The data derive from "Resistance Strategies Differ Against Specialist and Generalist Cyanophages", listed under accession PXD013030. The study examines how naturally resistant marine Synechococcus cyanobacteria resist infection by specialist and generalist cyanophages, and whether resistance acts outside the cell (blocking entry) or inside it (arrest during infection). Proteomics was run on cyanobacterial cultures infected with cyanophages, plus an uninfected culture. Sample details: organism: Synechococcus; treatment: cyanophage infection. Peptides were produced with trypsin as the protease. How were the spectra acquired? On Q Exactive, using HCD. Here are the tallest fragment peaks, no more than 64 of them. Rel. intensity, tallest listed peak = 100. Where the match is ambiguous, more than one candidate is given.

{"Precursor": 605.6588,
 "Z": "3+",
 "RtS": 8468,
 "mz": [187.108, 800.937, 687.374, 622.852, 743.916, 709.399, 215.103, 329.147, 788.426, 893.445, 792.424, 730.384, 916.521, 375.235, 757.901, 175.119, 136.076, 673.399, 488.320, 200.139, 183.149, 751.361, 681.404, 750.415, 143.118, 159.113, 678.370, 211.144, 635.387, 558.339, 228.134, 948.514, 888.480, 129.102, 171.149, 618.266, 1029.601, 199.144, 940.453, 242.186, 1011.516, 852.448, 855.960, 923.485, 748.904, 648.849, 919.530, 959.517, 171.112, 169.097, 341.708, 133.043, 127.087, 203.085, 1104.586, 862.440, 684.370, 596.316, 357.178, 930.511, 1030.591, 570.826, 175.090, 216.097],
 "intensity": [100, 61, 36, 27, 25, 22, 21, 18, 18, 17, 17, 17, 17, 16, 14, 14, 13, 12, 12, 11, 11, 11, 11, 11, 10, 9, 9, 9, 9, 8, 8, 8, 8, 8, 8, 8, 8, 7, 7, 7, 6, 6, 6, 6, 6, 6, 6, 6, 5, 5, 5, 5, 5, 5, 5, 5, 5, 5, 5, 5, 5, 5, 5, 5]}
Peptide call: DVNLESQLKDGQITVR [99%]
Mods: none | Formula: C76H131N23O28 | Error: +0.6 ppm | Observed mass: 1813.955 Da | Order not fixed by the main ion series: D1-V2, S6-Q7, G11-Q12, T14-V15
Assignments: {"175.119": "y(1)", "187.108": "a(2)", "200.139": "internal NL-CO", "215.103": "b(2)", "216.097": "internal SQ", "228.134": "internal NL", "242.186": "internal LK", "329.147": "b(3)", "357.178": "internal NLE", "375.235": "y(3)", "488.320": "y(4)", "570.826": "y(10)-NH3 2+", "622.852": "y(11) 2+", "673.399": "y(6)", "678.370": "y(12)-H2O 2+", "687.374": "y(12) 2+", "743.916": "y(13) 2+", "788.426": "y(7)", "792.424": "y(14)-NH3 2+", "800.937": "y(14) 2+", "916.521": "y(8)", "1029.601": "y(9)"}